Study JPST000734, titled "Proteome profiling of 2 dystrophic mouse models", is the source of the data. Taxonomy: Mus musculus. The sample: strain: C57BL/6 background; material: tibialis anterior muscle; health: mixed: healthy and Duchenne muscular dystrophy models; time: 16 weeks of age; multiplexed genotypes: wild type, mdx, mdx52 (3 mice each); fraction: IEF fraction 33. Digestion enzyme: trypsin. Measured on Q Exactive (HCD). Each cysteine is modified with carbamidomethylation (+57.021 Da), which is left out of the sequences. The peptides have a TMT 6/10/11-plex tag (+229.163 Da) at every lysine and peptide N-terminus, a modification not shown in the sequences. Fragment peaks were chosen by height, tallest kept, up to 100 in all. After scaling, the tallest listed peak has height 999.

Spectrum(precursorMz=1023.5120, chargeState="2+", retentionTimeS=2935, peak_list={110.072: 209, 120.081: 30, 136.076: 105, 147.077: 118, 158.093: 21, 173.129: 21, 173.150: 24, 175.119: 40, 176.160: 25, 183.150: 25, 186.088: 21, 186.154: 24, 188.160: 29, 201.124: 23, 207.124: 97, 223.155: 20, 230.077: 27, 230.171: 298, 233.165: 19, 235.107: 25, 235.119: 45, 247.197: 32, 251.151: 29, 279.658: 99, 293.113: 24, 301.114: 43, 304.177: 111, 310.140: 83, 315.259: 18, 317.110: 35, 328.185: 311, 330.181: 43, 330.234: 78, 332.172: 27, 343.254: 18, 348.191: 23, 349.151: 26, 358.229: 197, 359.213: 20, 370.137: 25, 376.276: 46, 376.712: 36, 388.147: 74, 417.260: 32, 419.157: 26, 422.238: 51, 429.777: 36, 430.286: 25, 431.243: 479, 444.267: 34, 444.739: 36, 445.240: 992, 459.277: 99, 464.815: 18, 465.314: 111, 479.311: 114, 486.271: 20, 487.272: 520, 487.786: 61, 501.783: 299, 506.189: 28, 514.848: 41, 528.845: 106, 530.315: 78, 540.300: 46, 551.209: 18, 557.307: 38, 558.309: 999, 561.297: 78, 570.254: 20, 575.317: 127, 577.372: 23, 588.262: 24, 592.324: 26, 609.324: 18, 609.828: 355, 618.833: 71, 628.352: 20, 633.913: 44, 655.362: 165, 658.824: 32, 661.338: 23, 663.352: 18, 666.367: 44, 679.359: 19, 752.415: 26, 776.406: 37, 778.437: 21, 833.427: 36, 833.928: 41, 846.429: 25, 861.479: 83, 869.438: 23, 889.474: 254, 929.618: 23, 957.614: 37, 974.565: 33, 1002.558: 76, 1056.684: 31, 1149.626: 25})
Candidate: QEAPPHIFSISDNAYQ, almost certain, 99%
Mods: only the fixed ones; Precursor error: +1.8 ppm; Matched intensity: 56%; Backbone bonds with an ion: 13 of 15; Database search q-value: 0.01; Order not fixed by the main ion series: I10-D12
Peak annotations:
b3	558.309
b2	487.272
b9-H2O++	609.828
whole tag	230.171
b6	889.474
Imm-H	110.072
b1	358.229
b4	655.362
b8++	575.317
y1	147.077
Imm-Y	136.076
a2	459.277
int(PH-CO)	207.124
y2	310.140
a6	861.479
a1	330.234
a3	530.315
b7	1002.558
int(SDNA)	388.147
b9++	618.833
b3-H2O	540.300
int(PH)	235.119
b10-H2O++	666.367
int(IFS-H2O)	330.181
int(DNA)	301.114
b13++ 13C	833.928
b12++	776.406
b13++	833.427
int(SDN)	317.110
a7	974.565
Imm-F	120.081
int(HI)	251.151
int(PPH)	332.172
int(DN)	230.077
int(NAY)	349.151
int(PPHIF)	592.324
b5	752.415
int(FS)	235.107
b8	1149.626
y2-NH3	293.113
int(IFS)	348.191
int(SI)	201.124
int(NA)	186.088
int(SI-CO)	173.129
int(NA-CO)	158.093
int(HI-CO)	223.155
int(PPHIFS)	679.359